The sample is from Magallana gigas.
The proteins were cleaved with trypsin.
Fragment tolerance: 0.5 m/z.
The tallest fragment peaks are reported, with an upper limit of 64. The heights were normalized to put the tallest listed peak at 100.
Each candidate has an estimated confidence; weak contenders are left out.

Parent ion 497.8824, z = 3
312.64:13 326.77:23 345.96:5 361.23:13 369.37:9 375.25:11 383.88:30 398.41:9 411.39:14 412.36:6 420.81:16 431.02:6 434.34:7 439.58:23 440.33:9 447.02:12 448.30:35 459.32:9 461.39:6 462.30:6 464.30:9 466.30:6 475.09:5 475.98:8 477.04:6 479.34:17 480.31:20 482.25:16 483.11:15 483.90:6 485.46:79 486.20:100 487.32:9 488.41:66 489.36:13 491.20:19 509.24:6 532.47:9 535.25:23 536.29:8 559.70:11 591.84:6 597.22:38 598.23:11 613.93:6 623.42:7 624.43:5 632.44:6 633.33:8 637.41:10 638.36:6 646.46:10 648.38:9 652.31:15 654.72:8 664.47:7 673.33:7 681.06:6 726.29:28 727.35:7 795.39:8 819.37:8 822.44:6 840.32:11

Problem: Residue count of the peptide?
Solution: Its length is 12 residues.

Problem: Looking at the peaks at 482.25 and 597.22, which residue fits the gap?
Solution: Gap of 114.97 observed, consistent with residue mass 115.03 for aspartate (D).

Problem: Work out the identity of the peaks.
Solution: 482.25 = y(4) | 597.22 = y(5) | 726.29 = y(6) | 840.32 = y(7) | 420.81 = y(7)++ | 466.30 = b(4) | 652.31 = b(5) | 326.77 = b(5)++ | 383.88 = b(6)++ | 448.30 = b(7)++ | 591.84 = b(10)++ | 673.33 = b(11)++ | 598.23 = y(5) iso1 | 727.35 = y(6) iso1

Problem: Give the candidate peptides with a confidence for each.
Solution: {"C(cam)HAPWNEDATYK": "99%"}

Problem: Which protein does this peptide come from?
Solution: CBM20 domain-containing protein (A0A8W8K8N0), residues 150 to 161; it is shared, with other genes numbering 5.

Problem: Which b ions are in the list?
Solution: b4, b5, b6, b7, b10 and b11.

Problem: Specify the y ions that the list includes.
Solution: y4, y5, y6 and y7.